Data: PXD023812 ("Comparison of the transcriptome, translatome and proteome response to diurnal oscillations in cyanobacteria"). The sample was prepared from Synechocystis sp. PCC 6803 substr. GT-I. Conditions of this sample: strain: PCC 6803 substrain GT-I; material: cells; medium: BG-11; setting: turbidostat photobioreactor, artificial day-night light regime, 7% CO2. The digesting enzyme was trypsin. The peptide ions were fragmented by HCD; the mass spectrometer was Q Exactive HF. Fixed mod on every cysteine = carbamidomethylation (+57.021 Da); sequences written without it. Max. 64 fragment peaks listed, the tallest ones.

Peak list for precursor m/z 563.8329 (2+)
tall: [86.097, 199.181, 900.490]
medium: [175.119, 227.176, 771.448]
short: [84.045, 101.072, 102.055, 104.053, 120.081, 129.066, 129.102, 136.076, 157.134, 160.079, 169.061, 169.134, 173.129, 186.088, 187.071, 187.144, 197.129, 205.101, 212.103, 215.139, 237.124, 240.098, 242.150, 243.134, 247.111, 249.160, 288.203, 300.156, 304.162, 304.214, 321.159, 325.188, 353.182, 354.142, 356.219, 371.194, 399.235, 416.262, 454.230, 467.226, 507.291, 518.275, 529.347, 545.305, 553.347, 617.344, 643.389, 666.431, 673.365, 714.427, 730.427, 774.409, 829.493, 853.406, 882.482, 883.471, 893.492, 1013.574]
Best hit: ILEGANLQIR
Estimated probability: 0.99
Error: +0.6 ppm; Cleavages seen: 9 of 9; Species: Synechocystis sp.; Observed mass: 1125.651 Da; Stretches of unproven order: none
Assignments: 84.045 (immonium E-H2O), 86.097 (immonium L/I), 101.072 (immonium Q), 102.055 (immonium E), 129.066 (GA internal), 169.061 (EG-H2O internal), 175.119 (y1), 186.088 (AN internal), 187.071 (EG internal), 199.181 (a2), 215.139 (LE-CO internal), 227.176 (b2), 242.150 (LQ internal), 243.134 (LE internal), 288.203 (y2), 300.156 (LEG internal), 356.219 (b3), 371.194 (LEGA internal), 399.235 (y3-NH3), 416.262 (y3), 507.291 (y9^2), 529.347 (y4), 643.389 (y5), 714.427 (y6), 771.448 (y7), 882.482 (y8-H2O), 883.471 (y8-NH3), 900.490 (y8), 1013.574 (y9)
Likely interfering peptide: MTYLVM(ox)PVR (2+), giving 518.275 (y4), 617.344 (y5), 730.427 (y6), 893.492 (y7)